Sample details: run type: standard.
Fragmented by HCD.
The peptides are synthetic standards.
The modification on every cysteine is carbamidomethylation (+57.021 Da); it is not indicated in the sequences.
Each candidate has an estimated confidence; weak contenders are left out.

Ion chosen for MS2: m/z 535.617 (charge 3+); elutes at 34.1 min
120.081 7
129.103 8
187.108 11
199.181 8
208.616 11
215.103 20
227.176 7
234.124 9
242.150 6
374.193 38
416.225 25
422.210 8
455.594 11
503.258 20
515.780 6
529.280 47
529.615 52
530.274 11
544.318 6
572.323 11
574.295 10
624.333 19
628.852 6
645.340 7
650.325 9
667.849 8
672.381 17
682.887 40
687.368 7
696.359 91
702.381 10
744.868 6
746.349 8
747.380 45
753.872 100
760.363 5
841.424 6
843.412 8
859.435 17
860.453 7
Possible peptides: {"VNGSCVKIPFSPGSR": "highly likely"}
Modifications: only the fixed ones; Chemical formula: C69H113N21O21S; Calculated mass: 1603.8141 Da; Explained intensity: 39%; Backbone bonds with an ion: 8 of 14; Observed mass: 1603.829 Da; Residues whose order the peaks leave open: V1-N2, V6-I8, P12-R15
What each peak is: 120.081: imm. F, 208.616: y4^2, 374.193: y7^2, 416.225: y4, 503.258: y5, 544.318: y10^2, 624.333: y11^2, 650.325: y6, 667.849: y12^2, 696.359: y13^2, 744.868: y14-NH3^2, 747.380: y7, 841.424: b8-NH3